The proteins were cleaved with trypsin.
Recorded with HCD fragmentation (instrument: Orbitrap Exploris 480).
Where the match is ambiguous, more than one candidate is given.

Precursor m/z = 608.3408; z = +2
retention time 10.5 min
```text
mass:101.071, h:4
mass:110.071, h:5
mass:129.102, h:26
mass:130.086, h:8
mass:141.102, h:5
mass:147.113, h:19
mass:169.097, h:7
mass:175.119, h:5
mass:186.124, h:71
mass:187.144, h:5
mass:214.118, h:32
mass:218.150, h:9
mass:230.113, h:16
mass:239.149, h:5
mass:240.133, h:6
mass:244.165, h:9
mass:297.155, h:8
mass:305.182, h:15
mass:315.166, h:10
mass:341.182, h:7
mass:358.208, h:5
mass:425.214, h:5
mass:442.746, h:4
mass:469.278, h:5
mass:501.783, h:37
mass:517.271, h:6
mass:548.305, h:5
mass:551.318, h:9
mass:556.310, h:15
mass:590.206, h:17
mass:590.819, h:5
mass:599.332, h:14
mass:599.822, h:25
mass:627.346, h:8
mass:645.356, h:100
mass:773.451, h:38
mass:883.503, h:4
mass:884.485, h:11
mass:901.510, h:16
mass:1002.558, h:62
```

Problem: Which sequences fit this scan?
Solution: NVTQKPSGVSAK
Probability correct: 99%

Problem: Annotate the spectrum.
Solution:
101.07  immonium Q
129.10  y1-H2O
130.09  y1-NH3
147.11  y1
186.12  a2
214.12  b2
218.15  y2
230.11  int(TQ)
297.16  b3-H2O
305.18  y3
315.17  b3
341.18  int(PSGV)
358.21  int(TQK)
425.21  b4-H2O
442.75  y9-NH3^2+
501.78  y10^2+
548.31  y6
551.32  y11^2+
599.33  p-H2O^2+
599.82  p-NH3^2+
627.35  y7-H2O
645.36  y7
773.45  y8
883.50  y9-H2O
884.49  y9-NH3
901.51  y9
1002.56  y10